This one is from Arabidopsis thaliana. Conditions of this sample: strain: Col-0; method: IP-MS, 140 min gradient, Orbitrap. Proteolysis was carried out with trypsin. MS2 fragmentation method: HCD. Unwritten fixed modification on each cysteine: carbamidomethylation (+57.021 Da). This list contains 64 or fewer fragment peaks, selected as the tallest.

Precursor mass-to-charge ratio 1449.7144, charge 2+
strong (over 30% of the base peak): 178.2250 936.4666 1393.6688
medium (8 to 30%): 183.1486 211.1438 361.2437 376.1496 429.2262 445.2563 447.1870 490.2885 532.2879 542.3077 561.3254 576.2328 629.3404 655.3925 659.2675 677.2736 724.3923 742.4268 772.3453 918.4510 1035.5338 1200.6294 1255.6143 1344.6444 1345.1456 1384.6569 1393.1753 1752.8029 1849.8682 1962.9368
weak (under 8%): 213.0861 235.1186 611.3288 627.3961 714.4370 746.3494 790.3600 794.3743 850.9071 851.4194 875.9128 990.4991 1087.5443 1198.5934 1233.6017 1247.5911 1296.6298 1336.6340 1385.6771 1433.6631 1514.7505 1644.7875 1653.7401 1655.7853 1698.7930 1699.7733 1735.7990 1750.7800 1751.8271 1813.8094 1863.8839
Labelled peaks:
y3 +TIK	361.2437
y4 +E	490.2885
y5 +A	561.3254
y6 +Y	724.3923
y8 +PD	936.4666
y9 +V	1035.5338
y10 +Y	1198.5934
y11 +G	1255.6143
y12 +E	1384.6569
y15 +NEA	1698.7930
y16 +D	1813.8094
y22 2+	1247.5911
y24 2+ +PP	1344.6444
y25 2+ +P	1393.1753
b2 +IP	211.1438
b5 +PPH	542.3077
b6 +L	655.3925
b7 +S	742.4268
b11	1200.6294
b14 +NEA	1514.7505
b16 2+ +EG	850.9071
b17 +Y	1863.8839
b18 +V	1962.9368
y8-H2O	918.4510
a2	183.1486
a6	627.3961
internal PD	213.0861
internal PH	235.1186
internal PDY	376.1496
internal PPPH	429.2262
internal PPHL	445.2563
internal PDYA	447.1870
internal PPHLS	532.2879
internal PDYAE	576.2328
internal PPPHLS	629.3404
internal PDYAET	677.2736
y24 2+ M+1	1345.1456
y25 2+ M+1	1393.6688
Likeliest peptide: IPPPHLSPFVDNEAEGYVPDYAETIK 99%
Calculated mass: 2897.4123 Da
Precursor error: +0.7 ppm
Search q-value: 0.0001
Precursor neutral mass: 2897.414 Da